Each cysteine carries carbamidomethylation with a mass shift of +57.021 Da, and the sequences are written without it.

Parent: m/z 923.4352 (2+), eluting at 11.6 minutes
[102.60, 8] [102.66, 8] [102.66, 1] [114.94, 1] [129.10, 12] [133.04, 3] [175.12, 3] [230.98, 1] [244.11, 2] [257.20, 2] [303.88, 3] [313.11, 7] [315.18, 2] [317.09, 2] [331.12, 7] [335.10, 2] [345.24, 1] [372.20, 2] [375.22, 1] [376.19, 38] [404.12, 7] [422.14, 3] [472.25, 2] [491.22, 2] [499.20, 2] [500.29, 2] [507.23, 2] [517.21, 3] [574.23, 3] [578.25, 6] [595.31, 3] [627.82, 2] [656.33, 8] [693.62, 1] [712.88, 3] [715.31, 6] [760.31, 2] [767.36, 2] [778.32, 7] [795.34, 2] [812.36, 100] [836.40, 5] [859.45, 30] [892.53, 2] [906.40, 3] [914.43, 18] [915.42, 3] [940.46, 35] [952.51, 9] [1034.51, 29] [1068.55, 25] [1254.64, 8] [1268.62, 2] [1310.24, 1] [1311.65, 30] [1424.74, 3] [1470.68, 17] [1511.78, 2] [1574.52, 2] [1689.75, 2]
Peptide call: SSCSIGWKKPHSDGGSR
Assignment confidence: 0.99
Could also be: -
Modifications: only the fixed ones; Monoisotopic mass: 1844.8588 Da; Precursor error: -1.6 ppm; Cleavages seen: 13 of 16; Protein: Titin (TTN, Q8WZ42); Protein positions: 20825-20841; Species: Homo sapiens; Stretches of unproven order: G14-S16
What each peak is:
[102.60, 8] [n/a] [102.66, 8] [n/a] [102.66, 1] [n/a] [114.94, 1] [n/a] [129.10, 12] [n/a] [133.04, 3] [immonium C(cam)] [175.12, 3] [y1] [230.98, 1] [n/a] [244.11, 2] [int. GW] [257.20, 2] [int. KK] [303.88, 3] [n/a] [313.11, 7] [n/a] [315.18, 2] [int. WK] [317.09, 2] [b3-18] [331.12, 7] [n/a] [335.10, 2] [b3] [345.24, 1] [n/a] [372.20, 2] [int. GWK] [375.22, 1] [n/a] [376.19, 38] [y4] [404.12, 7] [b4-18] [422.14, 3] [b4] [472.25, 2] [n/a] [491.22, 2] [y5] [499.20, 2] [n/a] [500.29, 2] [int. GWKK] [507.23, 2] [n/a] [517.21, 3] [b5-18] [574.23, 3] [b6-18] [578.25, 6] [y6] [595.31, 3] [n/a] [627.82, 2] [y11^2] [656.33, 8] [y12^2] [693.62, 1] [n/a] [712.88, 3] [y13^2] [715.31, 6] [y7] [760.31, 2] [b7-18] [767.36, 2] [n/a] [778.32, 7] [b7] [795.34, 2] [n/a] [812.36, 100] [y8] [836.40, 5] [y15^2] [859.45, 30] [n/a] [892.53, 2] [n/a] [906.40, 3] [n/a] [914.43, 18] [prec-18^2] [915.42, 3] [n/a] [940.46, 35] [y9] [952.51, 9] [n/a] [1034.51, 29] [b9] [1068.55, 25] [y10] [1254.64, 8] [y11] [1268.62, 2] [b11] [1310.24, 1] [n/a] [1311.65, 30] [y12] [1424.74, 3] [y13] [1470.68, 17] [b13] [1511.78, 2] [y14] [1574.52, 2] [n/a] [1689.75, 2] [n/a]

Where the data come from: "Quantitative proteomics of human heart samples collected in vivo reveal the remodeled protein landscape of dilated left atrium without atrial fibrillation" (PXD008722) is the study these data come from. Source species: Homo sapiens. Conditions of this sample: material: right atrium biopsy; clinical group: mitral valve regurgitation; fraction: 11. Proteolysis was carried out with trypsin. Peptides were fragmented with HCD and the spectra were recorded on Q Exactive.